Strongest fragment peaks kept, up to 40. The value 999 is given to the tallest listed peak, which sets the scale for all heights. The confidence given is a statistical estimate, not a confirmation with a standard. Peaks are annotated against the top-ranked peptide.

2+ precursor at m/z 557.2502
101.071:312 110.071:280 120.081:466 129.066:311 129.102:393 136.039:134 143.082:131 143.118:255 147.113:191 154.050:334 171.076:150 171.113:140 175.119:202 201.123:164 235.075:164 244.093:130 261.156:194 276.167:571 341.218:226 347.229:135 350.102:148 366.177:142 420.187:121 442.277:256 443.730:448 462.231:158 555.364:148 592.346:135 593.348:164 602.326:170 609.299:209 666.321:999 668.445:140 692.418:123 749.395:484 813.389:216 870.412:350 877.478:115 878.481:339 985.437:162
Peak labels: y6+ 666.321; y2+ 276.167; imm. F 120.081; y8+ 870.412; a2+ 101.071; b2+ 129.066; y7+ 813.389; y5+ 609.299; y1+ 175.119; y9+ 985.437; y4+ 462.231; b3+ 244.093
ID: GADGFGFADTR
How sure: almost certain, 99%
Modified residues: none; Elemental formula: C48H68N14O17; Monoisotopic mass: 1112.4887 Da; Precursor mass error: -2.5 ppm; Cleavages seen: 8 of 10; Observed mass: 1112.486 Da; Peptide ends: one end was not made by the enzyme; Residues the ladder does not order: G1-A2, A8-D9

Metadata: Cleaved with trypsin. The fragmentation method was HCD, and the measurements were made on Orbitrap Exploris 480.